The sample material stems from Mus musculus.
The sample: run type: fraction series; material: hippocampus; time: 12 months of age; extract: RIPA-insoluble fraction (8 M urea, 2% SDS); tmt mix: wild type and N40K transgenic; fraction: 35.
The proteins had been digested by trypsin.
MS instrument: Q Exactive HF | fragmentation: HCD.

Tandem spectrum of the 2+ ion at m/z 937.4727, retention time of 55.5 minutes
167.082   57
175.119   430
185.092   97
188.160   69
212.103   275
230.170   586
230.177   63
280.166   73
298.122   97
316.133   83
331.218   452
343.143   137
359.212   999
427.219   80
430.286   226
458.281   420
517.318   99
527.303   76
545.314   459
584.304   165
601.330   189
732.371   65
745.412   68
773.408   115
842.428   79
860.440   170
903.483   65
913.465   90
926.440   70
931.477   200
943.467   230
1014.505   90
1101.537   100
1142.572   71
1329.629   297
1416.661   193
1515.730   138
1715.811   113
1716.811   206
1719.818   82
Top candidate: [TMT6plex]-EVSPMSAPNMPSIER
Reliability: 99%
Modifications: a TMT 6/10/11-plex tag on the N-terminus | Intensity explained: 92% | Cleavages seen: 9 of 14 | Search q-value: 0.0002 | From protein: Voltage-dependent R-type calcium channel subunit alpha-1E (Cacna1e, Q61290) | Protein positions: 735-749 | Taxon: Mus musculus
Assignments:
167.08,int. SP-H2O
175.12,y1
185.09,int. SP
212.10,int. PN
230.17,tag ion
298.12,int. SPM-H2O
316.13,int. SPM
331.22,a1
343.14,int. PNM
359.21,b1
427.22,int. PSIE
430.29,a2
458.28,b2
517.32,a3
527.30,b3-H2O
545.31,b3
584.30,y5-NH3
601.33,y5
732.37,y6
745.41,a5
773.41,b5
842.43,b6-H2O
860.44,b6
903.48,a7
913.47,b7-H2O
926.44,y8-NH3
931.48,b7
943.47,y8
1014.51,y9
1101.54,y10
1142.57,b9
1329.63,y12
1416.66,y13
1515.73,y14